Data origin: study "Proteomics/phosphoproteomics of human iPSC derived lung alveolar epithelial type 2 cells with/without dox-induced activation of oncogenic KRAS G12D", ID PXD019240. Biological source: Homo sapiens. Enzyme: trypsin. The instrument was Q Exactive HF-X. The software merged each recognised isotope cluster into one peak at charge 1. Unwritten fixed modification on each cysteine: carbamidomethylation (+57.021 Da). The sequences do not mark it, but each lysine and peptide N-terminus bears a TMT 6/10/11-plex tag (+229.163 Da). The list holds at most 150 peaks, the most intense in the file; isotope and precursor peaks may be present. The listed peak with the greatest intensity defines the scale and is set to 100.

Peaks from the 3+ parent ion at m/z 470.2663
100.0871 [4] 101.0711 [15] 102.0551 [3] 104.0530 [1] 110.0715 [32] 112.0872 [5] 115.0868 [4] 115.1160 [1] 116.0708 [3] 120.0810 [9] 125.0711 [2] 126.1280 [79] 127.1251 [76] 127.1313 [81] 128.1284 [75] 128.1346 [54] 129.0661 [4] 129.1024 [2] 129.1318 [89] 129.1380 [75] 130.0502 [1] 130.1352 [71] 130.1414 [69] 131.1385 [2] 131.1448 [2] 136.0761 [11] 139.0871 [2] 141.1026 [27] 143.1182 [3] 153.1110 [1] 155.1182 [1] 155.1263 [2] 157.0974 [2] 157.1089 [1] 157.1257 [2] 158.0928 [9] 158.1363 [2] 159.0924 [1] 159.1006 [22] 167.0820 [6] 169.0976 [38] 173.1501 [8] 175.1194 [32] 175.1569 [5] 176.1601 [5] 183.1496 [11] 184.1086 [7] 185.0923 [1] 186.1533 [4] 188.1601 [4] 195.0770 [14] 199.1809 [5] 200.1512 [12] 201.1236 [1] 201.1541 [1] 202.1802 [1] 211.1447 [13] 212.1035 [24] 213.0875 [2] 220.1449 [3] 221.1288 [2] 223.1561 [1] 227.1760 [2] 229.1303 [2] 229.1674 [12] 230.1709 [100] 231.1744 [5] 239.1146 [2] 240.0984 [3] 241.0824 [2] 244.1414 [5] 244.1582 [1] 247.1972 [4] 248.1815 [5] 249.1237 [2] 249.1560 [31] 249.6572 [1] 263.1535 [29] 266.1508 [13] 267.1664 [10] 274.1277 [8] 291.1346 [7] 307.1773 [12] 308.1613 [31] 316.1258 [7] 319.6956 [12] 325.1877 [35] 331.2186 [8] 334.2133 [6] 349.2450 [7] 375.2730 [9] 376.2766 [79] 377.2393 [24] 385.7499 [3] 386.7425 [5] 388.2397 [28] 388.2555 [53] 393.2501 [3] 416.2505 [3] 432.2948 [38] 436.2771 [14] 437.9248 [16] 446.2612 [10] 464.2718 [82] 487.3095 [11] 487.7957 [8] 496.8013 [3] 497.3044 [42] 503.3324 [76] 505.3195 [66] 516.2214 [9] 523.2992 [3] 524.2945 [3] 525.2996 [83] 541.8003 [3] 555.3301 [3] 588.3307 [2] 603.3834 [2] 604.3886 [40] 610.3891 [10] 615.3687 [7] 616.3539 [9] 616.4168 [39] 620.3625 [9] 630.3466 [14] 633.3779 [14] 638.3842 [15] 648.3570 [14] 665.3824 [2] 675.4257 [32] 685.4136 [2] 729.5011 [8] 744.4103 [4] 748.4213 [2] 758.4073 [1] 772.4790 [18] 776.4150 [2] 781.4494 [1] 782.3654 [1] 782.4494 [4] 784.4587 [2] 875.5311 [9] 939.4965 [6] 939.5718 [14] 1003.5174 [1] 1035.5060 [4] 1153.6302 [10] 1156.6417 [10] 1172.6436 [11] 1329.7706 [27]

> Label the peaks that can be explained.
376.2766 -> y1 +K; 505.3195 -> y2 +E; 633.3779 -> y3 +Q; 377.2393 -> b1 +F; 464.2718 -> b2 +S; 648.3570 -> b4 +PS; 776.4150 -> b5 +Q; 487.3095 -> y2-H2O; 244.1582 -> y2-H2O(2+); 615.3687 -> y3-H2O; 616.3539 -> y3-NH3; 744.4103 -> y4-NH3; 446.2612 -> b2-H2O; 630.3466 -> b4-H2O; 758.4073 -> b5-H2O; 349.2450 -> a1; 436.2771 -> a2; 620.3625 -> a4; 748.4213 -> a5; 101.0711 -> imm(Q); 102.0551 -> imm(E); 120.0810 -> imm(F); 230.1709 -> tag ion; 126.1280 -> reporter ion; 127.1251 -> reporter ion; 127.1313 -> reporter ion; 128.1284 -> reporter ion; 128.1346 -> reporter ion; 129.1318 -> reporter ion; 129.1380 -> reporter ion; 130.1352 -> reporter ion; 130.1414 -> reporter ion; 131.1385 -> reporter ion; 131.1448 -> reporter ion; 231.1744 -> tag ion isotope

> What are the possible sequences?
FSPSQQEK
Estimated confidence: very high, 99%
Could also be: nothing close

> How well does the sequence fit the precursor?
Theoretical m/z 470.2661; mass error +0.5 ppm.

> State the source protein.
GTPase-activating protein and VPS9 domain-containing protein 1 (GAPVD1, Q14C86), residues 226 to 233.